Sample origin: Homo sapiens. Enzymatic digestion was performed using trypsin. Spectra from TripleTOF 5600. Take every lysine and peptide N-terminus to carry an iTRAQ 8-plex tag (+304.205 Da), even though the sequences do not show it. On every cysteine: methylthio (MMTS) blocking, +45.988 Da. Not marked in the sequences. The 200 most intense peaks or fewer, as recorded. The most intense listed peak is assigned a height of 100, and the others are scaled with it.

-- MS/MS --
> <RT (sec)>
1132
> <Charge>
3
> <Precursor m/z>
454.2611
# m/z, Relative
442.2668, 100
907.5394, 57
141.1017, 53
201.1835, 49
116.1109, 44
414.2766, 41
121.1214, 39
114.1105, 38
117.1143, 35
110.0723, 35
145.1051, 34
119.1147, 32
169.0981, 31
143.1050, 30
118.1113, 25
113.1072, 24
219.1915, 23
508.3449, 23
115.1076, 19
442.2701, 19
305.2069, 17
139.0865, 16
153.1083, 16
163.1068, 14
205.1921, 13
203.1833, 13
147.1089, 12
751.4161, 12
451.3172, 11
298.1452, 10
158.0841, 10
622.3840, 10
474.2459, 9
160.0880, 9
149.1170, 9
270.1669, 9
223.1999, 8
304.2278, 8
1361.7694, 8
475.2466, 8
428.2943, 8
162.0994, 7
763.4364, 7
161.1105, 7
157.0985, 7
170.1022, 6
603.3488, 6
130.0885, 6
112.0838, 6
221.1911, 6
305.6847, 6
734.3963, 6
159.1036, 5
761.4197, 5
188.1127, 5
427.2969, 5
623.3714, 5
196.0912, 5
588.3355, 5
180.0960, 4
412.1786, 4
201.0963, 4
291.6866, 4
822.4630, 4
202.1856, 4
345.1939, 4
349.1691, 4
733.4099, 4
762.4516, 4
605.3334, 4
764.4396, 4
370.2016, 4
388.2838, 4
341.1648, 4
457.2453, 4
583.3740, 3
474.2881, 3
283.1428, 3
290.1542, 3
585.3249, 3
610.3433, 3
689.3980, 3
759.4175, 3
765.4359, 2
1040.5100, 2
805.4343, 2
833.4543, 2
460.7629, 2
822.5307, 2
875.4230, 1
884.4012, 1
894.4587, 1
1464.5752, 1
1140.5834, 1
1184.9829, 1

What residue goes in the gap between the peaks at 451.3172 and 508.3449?
Observed 57.0277, residue mass 57.0215, matched to glycine (G).

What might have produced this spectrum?
HPAENGK
Reliability: probable

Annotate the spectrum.
Imm-H (110.0723) | reporter (113.1072) | reporter (114.1105) | reporter (115.1076) | reporter (116.1109) | reporter (117.1143) | reporter (118.1113) | reporter (119.1147) | reporter (121.1214) | b2^2 (270.1669) | b3^2 (305.6847) | b4^2 (370.2016) | a1 (414.2766) | b1 (442.2701) | y1 (451.3172) | y2 (508.3449) | y3 (622.3840) | y4-18 (733.4099) | y4-17 (734.3963) | y4 (751.4161) | y5-17 (805.4343) | y5 (822.4630)

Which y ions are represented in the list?
y1, y2, y3, y4 and y5.

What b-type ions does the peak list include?
b1, b2, b3 and b4.

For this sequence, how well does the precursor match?
Calc. m/z 454.2646, error -7.7 ppm.

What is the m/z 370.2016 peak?
m/z 370.2016 is labelled b4^2, which refers to the first 4 residues (HPAE), charge 2+.